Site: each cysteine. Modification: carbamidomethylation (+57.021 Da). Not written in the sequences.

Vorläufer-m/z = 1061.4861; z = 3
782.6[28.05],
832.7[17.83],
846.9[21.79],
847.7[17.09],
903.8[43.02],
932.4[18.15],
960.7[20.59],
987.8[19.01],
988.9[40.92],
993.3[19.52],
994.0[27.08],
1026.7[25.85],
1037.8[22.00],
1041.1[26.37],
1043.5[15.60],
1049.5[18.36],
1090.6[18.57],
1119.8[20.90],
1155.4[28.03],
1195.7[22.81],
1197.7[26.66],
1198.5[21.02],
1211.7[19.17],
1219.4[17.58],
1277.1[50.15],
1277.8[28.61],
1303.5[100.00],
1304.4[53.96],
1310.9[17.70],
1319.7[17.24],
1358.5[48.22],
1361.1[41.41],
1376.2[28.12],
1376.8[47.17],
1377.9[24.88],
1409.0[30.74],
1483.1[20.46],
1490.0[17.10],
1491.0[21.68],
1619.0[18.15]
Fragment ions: 1155.4 = y21 2+; 1219.4 = y22 2+; 1277.1 = y23 2+; 1358.5 = y24 2+; 1409.0 = y25 2+; 1491.0 = y26 2+
Best match: TTYTYDQADQLTNMTLSN[Deamidated]GTSILHSYDK 45%; or TTYTYDQADQLTN[Deamidated]MTLSNGTSILHSYDK 15%; or TTYTYDQ[Deamidated]ADQLTNMTLSNGTSILHSYDK 5%
Observed mass: 3181.436 Da

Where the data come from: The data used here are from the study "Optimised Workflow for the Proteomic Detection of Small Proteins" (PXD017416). Biological source: Bacillus subtilis subsp. subtilis str. 168. Proteins were digested with trypsin. Fragmented by CID. Fragment tolerance: 0.5 m/z.